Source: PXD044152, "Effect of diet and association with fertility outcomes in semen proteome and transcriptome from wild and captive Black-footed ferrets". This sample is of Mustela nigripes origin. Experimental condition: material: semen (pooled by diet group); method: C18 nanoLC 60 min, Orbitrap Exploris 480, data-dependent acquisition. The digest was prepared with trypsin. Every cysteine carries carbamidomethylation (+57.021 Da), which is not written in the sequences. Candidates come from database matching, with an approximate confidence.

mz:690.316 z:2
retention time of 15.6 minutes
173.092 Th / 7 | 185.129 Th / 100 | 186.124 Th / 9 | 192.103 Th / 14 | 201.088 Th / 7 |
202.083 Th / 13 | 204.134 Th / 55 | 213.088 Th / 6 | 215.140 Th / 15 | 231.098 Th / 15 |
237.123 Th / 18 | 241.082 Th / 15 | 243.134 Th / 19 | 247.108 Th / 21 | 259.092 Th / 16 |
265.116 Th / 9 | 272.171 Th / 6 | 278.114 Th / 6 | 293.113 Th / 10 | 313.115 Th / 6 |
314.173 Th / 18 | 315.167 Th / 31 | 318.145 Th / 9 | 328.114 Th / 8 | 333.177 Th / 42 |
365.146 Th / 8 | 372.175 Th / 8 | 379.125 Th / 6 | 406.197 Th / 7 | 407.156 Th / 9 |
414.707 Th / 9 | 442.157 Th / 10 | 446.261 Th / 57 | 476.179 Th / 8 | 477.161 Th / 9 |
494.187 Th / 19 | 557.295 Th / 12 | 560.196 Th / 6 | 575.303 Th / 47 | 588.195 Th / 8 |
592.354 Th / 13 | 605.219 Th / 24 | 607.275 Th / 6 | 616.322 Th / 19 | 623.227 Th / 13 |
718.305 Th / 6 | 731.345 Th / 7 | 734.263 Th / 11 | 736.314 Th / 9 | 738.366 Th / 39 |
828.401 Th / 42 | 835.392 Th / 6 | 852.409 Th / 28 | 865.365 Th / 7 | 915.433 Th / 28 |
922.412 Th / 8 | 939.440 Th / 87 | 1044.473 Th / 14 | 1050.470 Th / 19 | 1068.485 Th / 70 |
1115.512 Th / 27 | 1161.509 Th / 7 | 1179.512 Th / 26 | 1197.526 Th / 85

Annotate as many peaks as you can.
272.171: y2
616.322: y5
731.345: y6
828.401: y7
414.707: y7++
915.433: y8
1044.473: y9
1115.512: y10
265.116: b2
247.108: b2-H2O
318.145: b3-H2O
237.123: a2

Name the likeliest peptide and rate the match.
1) YTAESPDALCPR [high]

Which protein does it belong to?
Isoleucine--tRNA ligase, mitochondrial (IARS2, M3XYB5, Mustela putorius), residues 1051 to 1062; it is shared, with other genes numbering 1.

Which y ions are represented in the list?
y2, y5, y6, y7, y8, y9 and y10.

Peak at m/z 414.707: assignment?
The signal at m/z 414.707 is annotated y7++: the last 7 residues (PDALCPR), charge 2+.

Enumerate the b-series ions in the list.
b2.